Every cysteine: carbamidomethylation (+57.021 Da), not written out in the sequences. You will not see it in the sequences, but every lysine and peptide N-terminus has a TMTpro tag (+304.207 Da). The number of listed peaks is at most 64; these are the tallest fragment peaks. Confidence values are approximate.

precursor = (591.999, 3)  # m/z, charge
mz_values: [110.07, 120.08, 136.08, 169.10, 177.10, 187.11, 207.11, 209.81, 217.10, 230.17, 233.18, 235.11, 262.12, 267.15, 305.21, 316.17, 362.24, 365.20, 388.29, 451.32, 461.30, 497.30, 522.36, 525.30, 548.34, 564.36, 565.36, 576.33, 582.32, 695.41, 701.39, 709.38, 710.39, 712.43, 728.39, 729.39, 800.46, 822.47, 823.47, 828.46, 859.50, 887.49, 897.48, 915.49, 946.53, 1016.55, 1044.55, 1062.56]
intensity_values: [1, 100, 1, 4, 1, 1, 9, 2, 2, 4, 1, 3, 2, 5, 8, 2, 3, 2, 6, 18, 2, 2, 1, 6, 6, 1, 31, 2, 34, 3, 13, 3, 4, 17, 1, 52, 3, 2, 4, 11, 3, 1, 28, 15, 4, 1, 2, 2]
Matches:
1. GYGFVSFFNK: 99%
Mods: only the fixed ones | Theoretical neutral mass: 1772.9747 Da | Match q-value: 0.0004 | Protein's organism: Python bivittatus | Residues the ladder does not order: none
Peak labels:
451.32  y1
565.36  y2
712.43  y3
859.50  y4
946.53  y5
362.24  b1
525.30  b2
582.32  b3
729.39  b4
828.46  b5
915.49  b6
1062.56  b7
548.34  y2-NH3
695.41  y3-NH3
897.48  b6-H2O
1044.55  b7-H2O
497.30  a2
701.39  a4
800.46  a5
887.49  precursor^2
169.10  int(VS-H2O)
187.11  int(VS)
207.11  int(SF-CO)
217.10  int(SF-H2O)
235.11  int(SF)
262.12  int(FN)
120.08  imm. F
136.08  imm. Y
305.21  cleaved tag

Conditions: organism=Python bivittatus. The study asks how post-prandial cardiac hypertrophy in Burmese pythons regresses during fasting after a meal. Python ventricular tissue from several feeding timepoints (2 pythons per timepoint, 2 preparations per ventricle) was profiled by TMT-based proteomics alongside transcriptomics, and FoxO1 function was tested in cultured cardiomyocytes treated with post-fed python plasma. The sample: material: heart ventricle tissue; mixed: pooled feeding timepoints (TMT multiplex). The protease used was trypsin. Spectra were acquired on Q Exactive HF-X. Charge deconvolution was applied to those fragments whose charge was readable.